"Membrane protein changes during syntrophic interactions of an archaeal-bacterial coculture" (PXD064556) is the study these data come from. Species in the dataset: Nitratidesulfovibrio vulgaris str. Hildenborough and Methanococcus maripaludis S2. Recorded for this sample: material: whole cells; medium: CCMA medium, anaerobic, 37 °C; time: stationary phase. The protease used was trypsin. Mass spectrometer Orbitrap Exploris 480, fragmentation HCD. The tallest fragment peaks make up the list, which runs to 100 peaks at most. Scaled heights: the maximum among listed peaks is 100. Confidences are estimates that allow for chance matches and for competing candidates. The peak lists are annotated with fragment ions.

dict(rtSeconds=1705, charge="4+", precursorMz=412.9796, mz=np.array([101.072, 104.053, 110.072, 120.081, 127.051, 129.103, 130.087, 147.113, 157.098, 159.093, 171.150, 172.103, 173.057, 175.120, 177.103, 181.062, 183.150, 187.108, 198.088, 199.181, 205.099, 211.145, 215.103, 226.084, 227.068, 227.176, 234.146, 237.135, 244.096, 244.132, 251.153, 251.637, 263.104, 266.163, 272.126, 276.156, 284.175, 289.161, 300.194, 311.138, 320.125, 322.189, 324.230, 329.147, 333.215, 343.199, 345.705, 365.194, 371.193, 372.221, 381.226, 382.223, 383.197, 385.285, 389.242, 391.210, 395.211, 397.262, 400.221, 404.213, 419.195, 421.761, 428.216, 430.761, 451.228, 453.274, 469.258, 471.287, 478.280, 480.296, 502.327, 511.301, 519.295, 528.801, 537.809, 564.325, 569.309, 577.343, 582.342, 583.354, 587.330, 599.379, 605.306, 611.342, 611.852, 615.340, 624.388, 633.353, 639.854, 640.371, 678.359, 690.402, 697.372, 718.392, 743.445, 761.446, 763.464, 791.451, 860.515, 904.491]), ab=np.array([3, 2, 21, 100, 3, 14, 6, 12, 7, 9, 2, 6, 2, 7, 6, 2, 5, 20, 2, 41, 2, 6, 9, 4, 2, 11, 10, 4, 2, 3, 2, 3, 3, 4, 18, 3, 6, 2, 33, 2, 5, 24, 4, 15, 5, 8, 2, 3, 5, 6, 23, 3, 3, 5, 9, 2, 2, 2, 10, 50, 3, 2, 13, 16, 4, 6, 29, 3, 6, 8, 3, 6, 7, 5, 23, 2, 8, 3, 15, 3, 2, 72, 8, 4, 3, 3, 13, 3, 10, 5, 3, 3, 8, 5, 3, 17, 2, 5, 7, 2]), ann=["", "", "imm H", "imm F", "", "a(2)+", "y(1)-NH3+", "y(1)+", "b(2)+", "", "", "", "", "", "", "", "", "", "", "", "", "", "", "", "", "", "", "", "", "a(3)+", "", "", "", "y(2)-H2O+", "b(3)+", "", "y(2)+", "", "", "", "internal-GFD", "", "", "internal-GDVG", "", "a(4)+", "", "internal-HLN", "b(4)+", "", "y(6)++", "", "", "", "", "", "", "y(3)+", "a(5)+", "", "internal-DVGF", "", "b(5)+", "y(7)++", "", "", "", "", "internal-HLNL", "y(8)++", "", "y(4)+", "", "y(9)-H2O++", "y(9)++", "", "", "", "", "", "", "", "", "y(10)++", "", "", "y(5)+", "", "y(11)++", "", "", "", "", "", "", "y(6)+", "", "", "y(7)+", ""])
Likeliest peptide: VGDVGFDVVHLNLHK
Estimated confidence: 99%
PTMs: none
Formula: C75H117N21O21
Monoisotopic mass: 1647.8733 Da
Error: +9.7 ppm
Cleavages seen: 13 of 14
Species: Nitratidesulfovibrio vulgaris
Neutral mass: 1647.889 Da
Order taken from the database: V1-G2